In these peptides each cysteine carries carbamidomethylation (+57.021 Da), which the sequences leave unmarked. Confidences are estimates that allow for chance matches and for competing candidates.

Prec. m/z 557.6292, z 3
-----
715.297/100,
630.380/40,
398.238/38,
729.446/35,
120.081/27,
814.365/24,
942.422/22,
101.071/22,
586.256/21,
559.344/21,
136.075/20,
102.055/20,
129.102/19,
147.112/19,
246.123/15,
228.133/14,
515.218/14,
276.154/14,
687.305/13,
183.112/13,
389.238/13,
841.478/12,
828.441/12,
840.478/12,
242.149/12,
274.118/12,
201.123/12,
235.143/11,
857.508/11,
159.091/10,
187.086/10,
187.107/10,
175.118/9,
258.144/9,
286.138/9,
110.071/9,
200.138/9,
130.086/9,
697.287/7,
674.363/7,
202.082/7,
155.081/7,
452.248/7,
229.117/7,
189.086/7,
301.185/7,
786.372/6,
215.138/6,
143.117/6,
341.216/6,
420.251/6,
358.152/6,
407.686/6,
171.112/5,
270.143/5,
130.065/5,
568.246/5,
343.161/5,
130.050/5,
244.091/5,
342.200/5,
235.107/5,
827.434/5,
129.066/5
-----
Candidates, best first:
1) ERNDAEVQVAGLLEK (99%)
PTMs: none | Monoisotopic mass: 1669.8635 Da | Mass error: +1.3 ppm | Bonds covered: 10 of 14 | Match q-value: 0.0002 | Protein match: Major antigen-like (LOC116302483, A0A6P8IMP2) | Location: 811-825
Ions assigned:
-----
715.297/100 (b6),
630.380/40 (y6),
398.238/38 (int. VQVA),
729.446/35 (y7),
120.081/27 (?),
814.365/24 (b7),
942.422/22 (b8),
101.071/22 (imm Q),
586.256/21 (b5),
559.344/21 (y5),
136.075/20 (?),
102.055/20 (a1),
129.102/19 (y1-H2O),
147.112/19 (y1),
246.123/15 (?),
228.133/14 (int. VQ),
515.218/14 (b4),
276.154/14 (y2),
687.305/13 (a6),
183.112/13 (?),
389.238/13 (y3),
841.478/12 (y8-NH3 13C),
828.441/12 (?),
840.478/12 (y8-NH3),
242.149/12 (int. AGL),
274.118/12 (?),
201.123/12 (int. EV-CO),
235.143/11 (?),
857.508/11 (y8),
159.091/10 (?),
187.086/10 (?),
187.107/10 (?),
175.118/9 (?),
258.144/9 (y2-H2O),
286.138/9 (?),
110.071/9 (?),
200.138/9 (int. VQ-CO),
130.086/9 (y1-NH3),
697.287/7 (b6-H2O),
674.363/7 (?),
202.082/7 (?),
155.081/7 (?),
452.248/7 (?),
229.117/7 (int. EV),
189.086/7 (?),
301.185/7 (?),
786.372/6 (a7),
215.138/6 (?),
143.117/6 (int. VA-CO),
341.216/6 (int. VAGL),
420.251/6 (y8-H2O++),
358.152/6 (b6++),
407.686/6 (b7++),
171.112/5 (int. VA),
270.143/5 (?),
130.065/5 (?),
568.246/5 (b5-H2O),
343.161/5 (?),
130.050/5 (?),
244.091/5 (?),
342.200/5 (?),
235.107/5 (?),
827.434/5 (?),
129.066/5 (int. AG)
-----

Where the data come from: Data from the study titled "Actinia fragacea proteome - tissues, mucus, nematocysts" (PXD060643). The origin of the sample is Actinia fragacea. Sample details: extract: SDT buffer protein extract, trypsin digest. Enzyme used for proteolysis: trypsin. Spectrometer: Q Exactive HF.